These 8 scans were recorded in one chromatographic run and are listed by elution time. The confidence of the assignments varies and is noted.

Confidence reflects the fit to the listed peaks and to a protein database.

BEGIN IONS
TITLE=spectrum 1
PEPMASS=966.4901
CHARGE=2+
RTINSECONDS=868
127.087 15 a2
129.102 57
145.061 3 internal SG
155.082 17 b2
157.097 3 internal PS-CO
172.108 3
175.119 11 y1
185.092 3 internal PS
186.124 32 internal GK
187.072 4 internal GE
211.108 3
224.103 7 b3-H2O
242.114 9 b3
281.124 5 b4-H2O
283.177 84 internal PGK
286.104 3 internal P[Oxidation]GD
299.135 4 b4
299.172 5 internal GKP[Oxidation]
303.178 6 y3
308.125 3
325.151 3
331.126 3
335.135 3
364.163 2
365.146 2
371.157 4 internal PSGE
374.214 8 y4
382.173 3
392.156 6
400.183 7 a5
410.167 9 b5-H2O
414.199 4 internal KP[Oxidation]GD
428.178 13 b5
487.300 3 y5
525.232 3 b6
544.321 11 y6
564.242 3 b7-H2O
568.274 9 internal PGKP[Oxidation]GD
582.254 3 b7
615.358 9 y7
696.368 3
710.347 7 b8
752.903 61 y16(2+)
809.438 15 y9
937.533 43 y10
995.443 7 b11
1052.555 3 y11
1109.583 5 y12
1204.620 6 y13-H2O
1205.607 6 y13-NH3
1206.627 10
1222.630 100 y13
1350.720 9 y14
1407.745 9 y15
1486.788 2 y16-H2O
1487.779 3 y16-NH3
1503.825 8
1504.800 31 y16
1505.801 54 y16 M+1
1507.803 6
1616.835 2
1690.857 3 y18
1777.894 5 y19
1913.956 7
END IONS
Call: GPSGEPGKP[Oxidation]GDKGHAGLAGAR
Confidence: 90%

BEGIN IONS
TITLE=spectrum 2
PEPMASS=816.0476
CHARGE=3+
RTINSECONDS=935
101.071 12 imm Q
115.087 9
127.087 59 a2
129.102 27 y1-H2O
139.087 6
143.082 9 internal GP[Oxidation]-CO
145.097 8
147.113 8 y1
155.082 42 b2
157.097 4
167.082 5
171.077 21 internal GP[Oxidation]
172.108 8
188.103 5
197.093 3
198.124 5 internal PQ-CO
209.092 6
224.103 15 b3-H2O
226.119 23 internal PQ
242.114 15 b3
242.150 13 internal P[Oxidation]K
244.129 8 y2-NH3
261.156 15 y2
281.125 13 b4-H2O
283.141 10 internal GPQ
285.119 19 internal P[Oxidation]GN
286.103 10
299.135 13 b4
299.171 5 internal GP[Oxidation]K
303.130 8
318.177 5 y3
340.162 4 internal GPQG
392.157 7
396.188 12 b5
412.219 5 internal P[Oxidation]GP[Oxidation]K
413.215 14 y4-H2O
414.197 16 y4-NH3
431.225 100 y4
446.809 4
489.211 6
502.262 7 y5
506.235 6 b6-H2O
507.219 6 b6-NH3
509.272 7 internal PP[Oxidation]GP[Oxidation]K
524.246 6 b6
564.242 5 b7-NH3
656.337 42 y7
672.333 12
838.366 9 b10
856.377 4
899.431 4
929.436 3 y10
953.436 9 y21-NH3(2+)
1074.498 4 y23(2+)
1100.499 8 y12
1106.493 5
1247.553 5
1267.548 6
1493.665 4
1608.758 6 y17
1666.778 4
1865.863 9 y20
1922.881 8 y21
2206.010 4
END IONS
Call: GPSGPQGP[Oxidation]SGPP[Oxidation]GP[Oxidation]KGNSGEPGAP[Oxidation]GNK
Confidence: 35%
Other candidates: GPSGPQGP[Oxidation]SGP[Oxidation]P[Oxidation]GPKGNSGEPGAP[Oxidation]GNK, probability 35%
The peaks do not settle the modification site.

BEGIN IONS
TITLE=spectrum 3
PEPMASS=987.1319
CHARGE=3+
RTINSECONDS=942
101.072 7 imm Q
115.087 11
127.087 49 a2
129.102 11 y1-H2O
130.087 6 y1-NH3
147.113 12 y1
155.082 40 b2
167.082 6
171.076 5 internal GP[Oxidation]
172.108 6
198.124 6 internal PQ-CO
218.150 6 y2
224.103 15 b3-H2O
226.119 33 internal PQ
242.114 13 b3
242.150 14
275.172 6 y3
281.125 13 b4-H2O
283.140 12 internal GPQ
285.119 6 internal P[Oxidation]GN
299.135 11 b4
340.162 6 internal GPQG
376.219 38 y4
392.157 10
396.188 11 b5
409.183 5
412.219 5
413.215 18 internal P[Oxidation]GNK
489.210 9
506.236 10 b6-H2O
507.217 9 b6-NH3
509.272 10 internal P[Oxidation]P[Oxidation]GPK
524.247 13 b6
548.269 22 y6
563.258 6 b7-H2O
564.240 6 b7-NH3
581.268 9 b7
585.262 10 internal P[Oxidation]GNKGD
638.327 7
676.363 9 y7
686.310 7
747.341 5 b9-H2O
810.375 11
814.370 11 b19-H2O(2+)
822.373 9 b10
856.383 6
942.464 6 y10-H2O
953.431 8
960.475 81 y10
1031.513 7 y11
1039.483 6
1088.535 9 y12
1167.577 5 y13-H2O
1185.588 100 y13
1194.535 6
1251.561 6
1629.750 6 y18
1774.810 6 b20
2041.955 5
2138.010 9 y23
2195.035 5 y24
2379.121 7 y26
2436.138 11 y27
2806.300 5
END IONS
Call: GPSGPQGPSGP[Oxidation]P[Oxidation]GPKGNSGEPGAP[Oxidation]GNKGDTGAK
Confidence: 35%
Other candidates: GPSGPQGPSGPP[Oxidation]GP[Oxidation]KGNSGEPGAP[Oxidation]GNKGDTGAK, probability 35%
The peaks do not settle the modification site.

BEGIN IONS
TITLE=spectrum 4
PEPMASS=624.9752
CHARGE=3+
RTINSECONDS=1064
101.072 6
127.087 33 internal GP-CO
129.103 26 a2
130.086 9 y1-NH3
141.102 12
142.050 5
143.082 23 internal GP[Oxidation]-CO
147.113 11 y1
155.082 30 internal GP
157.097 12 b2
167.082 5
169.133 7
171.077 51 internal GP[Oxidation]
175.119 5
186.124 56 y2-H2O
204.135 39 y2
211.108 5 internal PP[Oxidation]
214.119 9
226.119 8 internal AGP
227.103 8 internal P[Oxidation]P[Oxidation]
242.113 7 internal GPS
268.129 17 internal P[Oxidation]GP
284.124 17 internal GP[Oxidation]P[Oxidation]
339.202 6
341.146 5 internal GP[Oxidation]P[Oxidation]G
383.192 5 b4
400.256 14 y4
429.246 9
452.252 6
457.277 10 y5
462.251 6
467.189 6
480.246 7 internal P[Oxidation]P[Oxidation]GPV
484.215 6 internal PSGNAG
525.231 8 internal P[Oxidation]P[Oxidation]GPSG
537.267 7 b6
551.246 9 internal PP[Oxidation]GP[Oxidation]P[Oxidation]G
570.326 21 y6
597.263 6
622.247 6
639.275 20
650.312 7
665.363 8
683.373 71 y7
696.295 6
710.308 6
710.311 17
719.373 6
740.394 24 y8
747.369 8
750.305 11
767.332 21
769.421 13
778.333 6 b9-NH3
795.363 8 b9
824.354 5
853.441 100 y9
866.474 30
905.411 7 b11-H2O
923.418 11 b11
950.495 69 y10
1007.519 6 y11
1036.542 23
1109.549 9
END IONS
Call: VGP[Oxidation]P[Oxidation]GPSGNAGPP[Oxidation]GP[Oxidation]P[Oxidation]GPVGK
Confidence: 45%
Other candidates: VGPP[Oxidation]GP[Oxidation]SGNAGPP[Oxidation]GP[Oxidation]P[Oxidation]GPVGK, probability 25%
The peaks do not settle the modification site.

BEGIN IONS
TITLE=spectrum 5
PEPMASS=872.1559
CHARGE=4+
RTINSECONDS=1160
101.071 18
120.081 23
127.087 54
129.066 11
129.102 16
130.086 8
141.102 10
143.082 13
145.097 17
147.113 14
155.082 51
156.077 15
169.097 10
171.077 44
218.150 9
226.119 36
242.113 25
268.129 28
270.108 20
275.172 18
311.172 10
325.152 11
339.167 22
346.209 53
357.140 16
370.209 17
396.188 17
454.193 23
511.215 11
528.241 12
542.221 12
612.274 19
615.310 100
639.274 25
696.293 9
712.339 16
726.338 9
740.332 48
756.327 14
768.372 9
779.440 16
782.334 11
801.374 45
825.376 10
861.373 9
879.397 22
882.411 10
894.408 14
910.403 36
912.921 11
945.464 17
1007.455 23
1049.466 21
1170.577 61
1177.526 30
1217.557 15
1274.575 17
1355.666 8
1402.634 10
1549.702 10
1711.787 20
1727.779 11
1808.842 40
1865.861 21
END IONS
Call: no peptide assigned

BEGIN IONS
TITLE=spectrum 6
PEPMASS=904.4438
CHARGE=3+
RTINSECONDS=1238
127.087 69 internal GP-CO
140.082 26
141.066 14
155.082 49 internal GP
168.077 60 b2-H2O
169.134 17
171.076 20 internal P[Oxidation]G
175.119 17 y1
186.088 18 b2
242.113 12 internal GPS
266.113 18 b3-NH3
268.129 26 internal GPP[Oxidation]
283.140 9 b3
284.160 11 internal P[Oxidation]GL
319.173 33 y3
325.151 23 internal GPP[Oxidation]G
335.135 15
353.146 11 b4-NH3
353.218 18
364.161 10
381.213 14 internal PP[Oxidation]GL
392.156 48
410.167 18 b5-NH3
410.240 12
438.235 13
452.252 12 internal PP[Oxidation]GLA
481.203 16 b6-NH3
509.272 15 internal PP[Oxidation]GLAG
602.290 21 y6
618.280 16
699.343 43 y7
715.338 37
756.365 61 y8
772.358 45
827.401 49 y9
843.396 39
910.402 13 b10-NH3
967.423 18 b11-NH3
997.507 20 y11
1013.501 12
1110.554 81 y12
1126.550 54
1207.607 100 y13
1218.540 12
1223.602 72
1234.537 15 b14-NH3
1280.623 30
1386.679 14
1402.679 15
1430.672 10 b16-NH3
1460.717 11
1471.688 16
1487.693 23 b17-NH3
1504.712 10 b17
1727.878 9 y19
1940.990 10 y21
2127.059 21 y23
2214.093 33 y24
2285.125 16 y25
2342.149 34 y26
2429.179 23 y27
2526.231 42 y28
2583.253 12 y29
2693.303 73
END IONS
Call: QGPSGASGERGPP[Oxidation]GPVGPP[Oxidation]GLAGPPGESGR
Confidence: 35%
Other candidates: QGPSGASGERGPP[Oxidation]GPVGPPGLAGPP[Oxidation]GESGR, probability 15%; QGPSGASGERGPPGPVGPP[Oxidation]GLAGPP[Oxidation]GESGR, probability 5%
The peaks do not settle the modification site.

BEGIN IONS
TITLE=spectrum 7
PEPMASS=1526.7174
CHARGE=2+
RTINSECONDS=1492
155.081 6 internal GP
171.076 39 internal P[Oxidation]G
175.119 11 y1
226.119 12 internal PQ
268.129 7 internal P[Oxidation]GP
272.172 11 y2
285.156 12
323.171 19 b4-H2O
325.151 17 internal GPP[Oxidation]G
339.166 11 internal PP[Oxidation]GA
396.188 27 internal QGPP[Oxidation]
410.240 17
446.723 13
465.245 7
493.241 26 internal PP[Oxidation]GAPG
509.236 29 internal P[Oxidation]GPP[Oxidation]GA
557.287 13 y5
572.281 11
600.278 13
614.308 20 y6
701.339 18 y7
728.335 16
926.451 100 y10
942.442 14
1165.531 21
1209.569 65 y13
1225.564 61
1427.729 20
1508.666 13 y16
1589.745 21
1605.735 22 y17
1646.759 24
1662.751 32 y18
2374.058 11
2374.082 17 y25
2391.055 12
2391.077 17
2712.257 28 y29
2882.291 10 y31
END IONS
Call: GLP[Oxidation]GPP[Oxidation]GAPGPQGFQGPP[Oxidation]GEPGEPGASGPMGPR
Confidence: 35%

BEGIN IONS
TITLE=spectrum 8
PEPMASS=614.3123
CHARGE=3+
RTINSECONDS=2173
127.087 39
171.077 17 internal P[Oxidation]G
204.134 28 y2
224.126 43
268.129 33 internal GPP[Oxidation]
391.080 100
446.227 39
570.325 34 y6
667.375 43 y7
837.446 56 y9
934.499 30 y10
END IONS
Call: VGPP[Oxidation]GPSGNAGPP[Oxidation]GPP[Oxidation]GPVGK
Confidence: 30%

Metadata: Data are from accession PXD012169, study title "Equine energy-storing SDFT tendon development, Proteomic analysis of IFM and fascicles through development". The specimen is from Equus caballus. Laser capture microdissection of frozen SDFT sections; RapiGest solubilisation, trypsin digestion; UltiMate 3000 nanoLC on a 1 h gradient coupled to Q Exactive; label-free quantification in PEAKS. Experimental condition: material: superficial digital flexor tendon fascicles. Proteolysis: trypsin. MS/MS acquired on Q Exactive.